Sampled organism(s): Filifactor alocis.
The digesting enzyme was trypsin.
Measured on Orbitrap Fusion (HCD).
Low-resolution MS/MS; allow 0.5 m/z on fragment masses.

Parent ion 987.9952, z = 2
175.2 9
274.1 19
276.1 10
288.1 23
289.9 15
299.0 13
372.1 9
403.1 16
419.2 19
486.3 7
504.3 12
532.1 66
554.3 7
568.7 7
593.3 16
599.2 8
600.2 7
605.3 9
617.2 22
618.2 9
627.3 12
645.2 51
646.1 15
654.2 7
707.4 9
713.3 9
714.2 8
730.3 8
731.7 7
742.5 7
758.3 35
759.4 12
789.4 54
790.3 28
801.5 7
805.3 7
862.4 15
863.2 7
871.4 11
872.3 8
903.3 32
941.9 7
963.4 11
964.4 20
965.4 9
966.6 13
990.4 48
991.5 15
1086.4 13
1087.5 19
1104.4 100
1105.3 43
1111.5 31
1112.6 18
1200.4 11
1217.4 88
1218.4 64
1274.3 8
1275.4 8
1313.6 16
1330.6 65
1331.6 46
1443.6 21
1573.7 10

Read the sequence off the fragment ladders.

Converting the precursor at m/z 987.9952 (2+) to neutral mass gives 1973.976 Da.

In the y series, reading runs from the C-terminus and begins at water plus a proton (19.018):
y1 175.2: +156.2 = R
y2 288.1: +112.9 = L/I
y4 504.3: +216.2 = possibly D + T, or E + S
y5 605.3: +101.0 = T
y7 789.4: +184.1 = possibly A + L/I, or P + S
y8 903.3: +113.9 = N
y9 990.4: +87.1 = S
y10 1104.4: +114.0 = N
y11 1217.4: +113.0 = L/I
y12 1330.6: +113.2 = L/I
y13 1443.6: +113.0 = L/I
How far from the last y ion to MH+? 531.4 = unidentified residues

The b series is read from the N-terminus and starts from a proton (1.007):
b2 274.1: +273.1 = possibly C(+57.02) + L/I, or S + W
b4 532.1: +258.0 = possibly E + E
b5 645.2: +113.1 = L/I
b6 758.3: +113.1 = L/I
b7 871.4: +113.1 = L/I

Partial sequence: (273.1 Da)(258.0 Da)LLLNSN(184.1 Da)T(216.2 Da)LR. Mass does not tell L from I, so L stands for either.

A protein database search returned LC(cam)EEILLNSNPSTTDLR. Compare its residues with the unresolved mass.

273.1: LC(cam), 273.115 by calculation
258.0: EE, 258.085 by calculation
184.1: PS, 184.085 by calculation
216.2: TD, 216.075 by calculation
Peptide mass: 1973.973 Da (calculated).

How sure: confident
Assignments: 175.2 = y1, 274.1 = b2, 288.1 = y2, 403.1 = b3 or y3, 486.3 = y4-H2O, 504.3 = y4, 532.1 = b4, 605.3 = y5, 617.2 = a5, 627.3 = b5-H2O, 645.2 = b5, 646.1 = b5 M+1, 713.3 = y13-H2O 2+, 730.3 = a6, 758.3 = b6, 759.4 = b6 M+1, 789.4 = y7, 790.3 = y7 M+1, 871.4 = b7, 872.3 = b7 M+1, 903.3 = y8, 990.4 = y9, 991.5 = y9 M+1, 1086.4 = y10-H2O, 1087.5 = y10-NH3, 1104.4 = y10, 1105.3 = y10 M+1, 1200.4 = y11-NH3, 1217.4 = y11, 1218.4 = y11 M+1, 1313.6 = y12-NH3, 1330.6 = y12, 1331.6 = y12 M+1, 1443.6 = y13